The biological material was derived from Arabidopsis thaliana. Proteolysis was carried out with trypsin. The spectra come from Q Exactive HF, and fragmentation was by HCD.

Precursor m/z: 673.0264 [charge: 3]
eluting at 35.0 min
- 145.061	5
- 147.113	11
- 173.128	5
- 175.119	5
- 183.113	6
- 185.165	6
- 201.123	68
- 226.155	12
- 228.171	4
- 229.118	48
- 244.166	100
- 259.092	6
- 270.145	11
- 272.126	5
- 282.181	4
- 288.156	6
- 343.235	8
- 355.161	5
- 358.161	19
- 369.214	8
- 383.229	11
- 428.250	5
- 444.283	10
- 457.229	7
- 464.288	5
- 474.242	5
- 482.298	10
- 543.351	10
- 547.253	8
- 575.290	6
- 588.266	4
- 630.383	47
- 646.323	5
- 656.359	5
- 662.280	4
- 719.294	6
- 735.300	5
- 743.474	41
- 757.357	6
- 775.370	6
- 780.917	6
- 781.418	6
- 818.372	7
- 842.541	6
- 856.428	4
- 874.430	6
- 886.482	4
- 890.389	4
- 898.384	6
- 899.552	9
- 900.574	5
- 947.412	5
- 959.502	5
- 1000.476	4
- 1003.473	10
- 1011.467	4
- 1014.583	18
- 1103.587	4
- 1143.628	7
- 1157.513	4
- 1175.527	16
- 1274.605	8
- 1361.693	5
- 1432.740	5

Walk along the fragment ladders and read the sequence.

Charge 3+ and m/z 673.0264 put the neutral mass of the precursor at 2016.057 Da.

y series | from C-terminus | start H2O + H+ (19.018):
y1 147.113: +128.095 = K
y2 244.166: +97.053 = P
y3 343.235: +99.069 = V
y4 444.283: +101.048 = T
y5 543.351: +99.068 = V
y6 630.383: +87.032 = S
y7 743.474: +113.091 = L/I
y8 842.541: +99.067 = V
y9 899.552: +57.011 = G
y10 1014.583: +115.031 = perhaps D
y11 1143.628: +129.045 = E
y13 1361.693: +218.065 = possibly A + M(+15.99), or M + S (order not shown)
y14 1432.740: +71.047 = A
The last y ion falls 584.32 short of MH+, which corresponds to a gap of unknown composition

The b ions, taken from the N-terminus, build up from a proton (1.007):
b2 229.118: +228.111 = possibly D + L/I, or E + V, or M + P (order not shown)
b3 358.161: +129.043 = E
b4 457.229: +99.068 = V
b6 656.359: +199.130 = possibly A + K (order not shown)
b8 874.430: +218.071 = possibly A + M(+15.99), or M + S (order not shown)
b9 1003.473: +129.043 = E
b11 1175.527: +172.054 = possibly D + G (order not shown)
b12 1274.605: +99.078 = V

The complement of y 1432.740 lies 128.10 from b 457.229: K

Combined: (228.111 Da)EVKA(218.071 Da)E(115.031 Da)GVLSVTVPK. These steps give only the mass of each gap. L stands for leucine or isoleucine, which have the same mass.

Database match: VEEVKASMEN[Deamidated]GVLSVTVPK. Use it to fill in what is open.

228.111: VE, 228.111 by calculation
218.071: SM, 218.073 by calculation
115.031: N[Deamidated], 115.027 by calculation
The peptide's calculated mass is 2016.045 Da.

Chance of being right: 99%
Peak assignments:
147.113 y1
201.123 a2
226.155 y2-H2O
228.171 int. VK
229.118 b2
244.166 y2
259.092 int. EE
270.145 int. SVT-H2O
272.126 int. N[Deamidated]GV
288.156 int. SVT
343.235 y3
358.161 b3
428.250 int. EVKA
444.283 y4
457.229 b4
543.351 y5
588.266 b11²⁺
630.383 y6
656.359 b6
743.474 y7
780.917 y15²⁺
781.418 y15²⁺ 13C
842.541 y8
856.428 b8-H2O
874.430 b8
899.552 y9
959.502 y18²⁺
1003.473 b9
1014.583 y10
1143.628 y11
1157.513 b11-H2O
1175.527 b11
1274.605 b12
1361.693 y13
1432.740 y14